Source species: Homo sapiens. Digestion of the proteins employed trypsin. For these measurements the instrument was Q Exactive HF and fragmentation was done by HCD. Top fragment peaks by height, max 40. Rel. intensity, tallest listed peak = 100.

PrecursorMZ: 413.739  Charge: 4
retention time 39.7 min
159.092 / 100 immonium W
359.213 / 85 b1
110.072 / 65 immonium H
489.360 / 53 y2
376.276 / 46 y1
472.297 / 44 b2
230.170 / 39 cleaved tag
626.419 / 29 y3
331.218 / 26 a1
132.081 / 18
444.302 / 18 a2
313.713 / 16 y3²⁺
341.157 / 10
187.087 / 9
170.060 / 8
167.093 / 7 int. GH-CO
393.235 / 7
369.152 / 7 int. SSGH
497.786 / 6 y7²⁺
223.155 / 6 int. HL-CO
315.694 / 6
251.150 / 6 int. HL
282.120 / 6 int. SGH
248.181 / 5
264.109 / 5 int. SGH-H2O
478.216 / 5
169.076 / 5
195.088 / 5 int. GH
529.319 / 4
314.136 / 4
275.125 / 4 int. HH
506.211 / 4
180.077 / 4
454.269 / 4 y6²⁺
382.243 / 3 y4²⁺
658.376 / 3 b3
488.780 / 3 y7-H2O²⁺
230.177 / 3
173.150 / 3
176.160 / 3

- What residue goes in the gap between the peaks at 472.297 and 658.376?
  The separation is 186.079, consistent with tryptophan (W) at residue mass 186.079.

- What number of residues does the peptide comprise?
  10 residues.

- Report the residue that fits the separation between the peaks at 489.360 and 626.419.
  Observed 137.059, residue mass 137.059, matched to histidine (H).

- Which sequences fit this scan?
  [TMT6plex]-ELWSSGHHLK[TMT6plex] [99%]

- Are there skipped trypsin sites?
  No.

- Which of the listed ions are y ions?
  y1, y2, y3, y4, y6 and y7.

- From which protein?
  WD repeat-containing protein 55 (WDR55, Q9H6Y2), residues 76 to 85.

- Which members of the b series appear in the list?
  b1, b2 and b3.